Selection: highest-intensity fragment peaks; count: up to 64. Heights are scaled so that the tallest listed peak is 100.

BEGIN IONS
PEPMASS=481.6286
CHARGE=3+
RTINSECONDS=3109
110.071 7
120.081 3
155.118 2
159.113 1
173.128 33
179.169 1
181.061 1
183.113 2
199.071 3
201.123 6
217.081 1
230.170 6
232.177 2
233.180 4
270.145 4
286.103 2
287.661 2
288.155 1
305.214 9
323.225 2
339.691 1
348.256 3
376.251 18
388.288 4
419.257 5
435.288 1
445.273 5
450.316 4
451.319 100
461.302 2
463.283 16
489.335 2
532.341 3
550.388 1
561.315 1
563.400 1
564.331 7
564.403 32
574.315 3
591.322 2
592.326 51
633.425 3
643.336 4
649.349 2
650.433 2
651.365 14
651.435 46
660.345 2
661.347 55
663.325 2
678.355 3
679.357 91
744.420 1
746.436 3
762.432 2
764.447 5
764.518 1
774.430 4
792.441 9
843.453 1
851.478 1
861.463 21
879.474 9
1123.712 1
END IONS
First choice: (tmtpro)-ASESISLK(tmtpro), probability 99%
Modified residues: a TMTpro tag on the N-terminus and a TMTpro tag on K8
Molecular formula: C51[13C]14H113N11[15N]4O20
Error: +0.2 ppm
Bonds covered: 7 of 7
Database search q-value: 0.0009
Order taken from the database: none
Peaks accounted for: 173.128 (internal SI-CO) | 183.113 (internal SI-H2O) | 199.071 (internal SE-H2O) | 201.123 (internal SI) | 217.081 (internal SE) | 270.145 (internal SIS-H2O) | 288.155 (internal SIS) | 305.214 (tag ion) | 348.256 (a1) | 376.251 (b1) | 435.288 (a2) | 445.273 (b2-H2O) | 451.319 (y1) | 463.283 (b2) | 564.331 (a3) | 564.403 (y2) | 574.315 (b3-H2O) | 592.326 (b3) | 633.425 (y3-H2O) | 651.365 (a4) | 651.435 (y3) | 661.347 (b4-H2O) | 679.357 (b4) | 764.447 (a5) | 764.518 (y4) | 774.430 (b5-H2O) | 792.441 (b5) | 851.478 (a6) | 861.463 (b6-H2O) | 879.474 (b6)

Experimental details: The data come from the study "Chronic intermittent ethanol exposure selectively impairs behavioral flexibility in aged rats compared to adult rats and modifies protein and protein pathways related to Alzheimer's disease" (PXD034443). The sample analysed here came from Rattus norvegicus. The sample: material: hippocampus; time: aged (70 weeks old at start); tmt mix: ethanol gavage and water gavage rats; fraction: 17. The protease used was trypsin. Acquired on Q Exactive HF.